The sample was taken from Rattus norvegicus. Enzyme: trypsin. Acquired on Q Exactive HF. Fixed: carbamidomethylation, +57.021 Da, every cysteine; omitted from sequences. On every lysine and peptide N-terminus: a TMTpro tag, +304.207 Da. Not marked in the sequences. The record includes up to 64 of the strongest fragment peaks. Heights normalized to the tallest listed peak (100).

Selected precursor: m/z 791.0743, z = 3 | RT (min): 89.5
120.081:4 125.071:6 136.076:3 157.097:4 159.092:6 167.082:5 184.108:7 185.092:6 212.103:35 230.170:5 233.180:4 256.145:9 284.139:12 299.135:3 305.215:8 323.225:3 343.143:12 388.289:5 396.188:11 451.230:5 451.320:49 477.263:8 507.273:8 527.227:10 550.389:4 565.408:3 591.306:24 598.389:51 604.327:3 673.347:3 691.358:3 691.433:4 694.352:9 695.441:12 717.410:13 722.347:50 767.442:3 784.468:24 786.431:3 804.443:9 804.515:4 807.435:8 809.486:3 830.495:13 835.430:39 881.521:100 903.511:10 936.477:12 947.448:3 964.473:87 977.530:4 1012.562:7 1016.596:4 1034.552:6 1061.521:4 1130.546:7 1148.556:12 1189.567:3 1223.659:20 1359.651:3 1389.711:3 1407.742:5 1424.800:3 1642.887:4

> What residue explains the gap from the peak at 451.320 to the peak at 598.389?
The interval measures 147.069 and matches phenylalanine (F), residue mass 147.068.

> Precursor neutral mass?
2370.201 Da. Working: subtract the proton mass 1.00728 from the m/z, then multiply by 3.

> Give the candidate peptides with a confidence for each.
GDNMLEPSPNMPWFK
Certainty: confident
Other contenders: none

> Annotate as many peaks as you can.
120.081 imm F
157.097 internal-PS-CO
159.092 imm W
167.082 internal-PS-H2O
184.108 internal-PN-CO
185.092 internal-PS
212.103 internal-PN
256.145 internal-PW-CO
284.139 internal-PW
299.135 internal-SPN
305.215 cleaved tag
343.143 internal-PNM
396.188 internal-PSPN
451.320 y1
477.263 b2
527.227 internal-PSPNM
591.306 b3
598.389 y2
694.352 a4
722.347 b4
767.442 y3-NH3
784.468 y3
807.435 a5
835.430 b5
881.521 y4
936.477 a6
947.448 b6-NH3
964.473 b6
1012.562 y5
1061.521 b7
1130.546 b8-H2O
1148.556 b8
1223.659 y7
1359.651 b10
1407.742 y9

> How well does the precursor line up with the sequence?
The m/z should be 791.0739 in theory, so the error is +0.6 ppm.

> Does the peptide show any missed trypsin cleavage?
No missed sites.

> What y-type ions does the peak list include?
y1, y2, y3, y4, y5, y7 and y9.

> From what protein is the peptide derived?
Elongation factor 1-alpha 2 (Eef1a2, P62632), residues 198 to 212 (shared; other genes: 1).